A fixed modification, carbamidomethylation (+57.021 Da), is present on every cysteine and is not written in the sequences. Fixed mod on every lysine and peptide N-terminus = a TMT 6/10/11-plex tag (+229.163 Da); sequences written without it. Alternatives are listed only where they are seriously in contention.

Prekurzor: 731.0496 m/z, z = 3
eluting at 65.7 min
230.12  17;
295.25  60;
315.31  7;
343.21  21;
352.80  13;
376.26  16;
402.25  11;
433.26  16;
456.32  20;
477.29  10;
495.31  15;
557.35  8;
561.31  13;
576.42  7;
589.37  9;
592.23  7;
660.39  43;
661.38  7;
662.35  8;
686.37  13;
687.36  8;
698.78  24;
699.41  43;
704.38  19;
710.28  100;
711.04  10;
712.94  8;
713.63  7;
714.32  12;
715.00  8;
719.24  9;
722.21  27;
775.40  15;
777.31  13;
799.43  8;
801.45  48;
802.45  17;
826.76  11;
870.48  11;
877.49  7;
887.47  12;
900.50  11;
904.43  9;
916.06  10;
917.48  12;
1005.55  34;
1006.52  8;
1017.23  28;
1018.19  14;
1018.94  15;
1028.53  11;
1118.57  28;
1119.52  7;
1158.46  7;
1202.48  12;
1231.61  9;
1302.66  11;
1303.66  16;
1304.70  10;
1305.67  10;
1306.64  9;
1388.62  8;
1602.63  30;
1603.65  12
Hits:
1. MNINGQWEGEVN[Deamidated]GRK (prob. 0.99)
Mods: deamidation on N12
Precursor mass error: +0.6 ppm
Intensity explained: 29%
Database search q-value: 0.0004
Organism: Homo sapiens
Neutral mass: 2190.127 Da
Order taken from the database: N2-Q6, G9-E10, G13-R14
Peak annotations:
295.25,y3++
352.80,y4++
376.26,y1
402.25,y5++
495.31,y7++
589.37,y3
704.38,y4
801.45,b12++
870.48,b6-NH3
887.47,b6
916.06,y14++
1118.57,y8
1119.52,y8 isotope
1202.48,b8
1388.62,b10
1602.63,b12

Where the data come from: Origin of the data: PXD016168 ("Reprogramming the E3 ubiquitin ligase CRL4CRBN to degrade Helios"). In terms of species, the sample is from Homo sapiens. The sample: run type: fraction series; strain: Jurkat; material: cells; health: T-cell acute lymphoblastic leukemia cell line; time: 4 hours; tmt channels: vehicle (DMSO) x3, ALV1 1 µM, ALV2 1 µM; fraction: 6. The peptides come from proteins digested with trypsin. Instrument and fragmentation method: Orbitrap Fusion Lumos, CID. Low-resolution MS/MS; allow 0.5 m/z on fragment masses.